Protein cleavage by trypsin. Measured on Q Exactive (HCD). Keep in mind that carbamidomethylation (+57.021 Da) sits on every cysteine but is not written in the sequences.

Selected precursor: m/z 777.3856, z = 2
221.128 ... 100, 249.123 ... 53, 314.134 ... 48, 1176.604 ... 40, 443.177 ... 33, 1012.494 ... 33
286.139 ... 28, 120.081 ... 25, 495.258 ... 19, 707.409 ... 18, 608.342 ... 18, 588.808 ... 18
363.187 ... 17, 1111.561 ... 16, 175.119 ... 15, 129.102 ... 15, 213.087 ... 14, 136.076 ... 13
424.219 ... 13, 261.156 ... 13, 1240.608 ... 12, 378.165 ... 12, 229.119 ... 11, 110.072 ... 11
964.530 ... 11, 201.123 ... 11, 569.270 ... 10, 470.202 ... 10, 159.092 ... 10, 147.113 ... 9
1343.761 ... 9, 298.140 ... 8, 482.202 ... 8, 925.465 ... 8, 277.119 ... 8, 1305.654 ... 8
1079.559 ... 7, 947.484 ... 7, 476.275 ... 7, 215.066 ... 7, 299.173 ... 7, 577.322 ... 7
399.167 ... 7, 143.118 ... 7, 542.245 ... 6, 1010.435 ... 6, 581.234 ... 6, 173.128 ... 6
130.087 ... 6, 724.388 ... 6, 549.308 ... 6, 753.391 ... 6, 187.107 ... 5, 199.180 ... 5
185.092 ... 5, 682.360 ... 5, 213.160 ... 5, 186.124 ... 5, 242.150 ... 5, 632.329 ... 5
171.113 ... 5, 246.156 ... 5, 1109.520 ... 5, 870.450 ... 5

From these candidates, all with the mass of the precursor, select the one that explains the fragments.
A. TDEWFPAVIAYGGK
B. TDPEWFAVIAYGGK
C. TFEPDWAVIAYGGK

C. Looking at matched b and y ions, we get 6 for A, 8 for B and 13 for C.

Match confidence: 99%
Annotation:
  147.113 y1
  261.156 y3
  424.219 y4
  495.258 y5
  608.342 y6
  707.409 y7
  964.530 y9
  1079.559 y10
  1176.604 y11
  588.808 y11++
  1305.654 y12
  249.123 b2
  378.165 b3
  129.102 y1-H2O
  130.087 y1-NH3
  186.124 y2-H2O
  187.107 y2-NH3
  221.128 a2
  143.118 internal AV-CO
  171.113 internal AV
  185.092 internal PD-CO
  213.087 internal PD
  213.160 internal VI
  277.119 internal FE
  399.167 internal PDW
  470.202 internal PDWA
  569.270 internal PDWAV
  682.360 internal PDWAVI
  120.081 immonium F
  136.076 immonium Y
  159.092 immonium W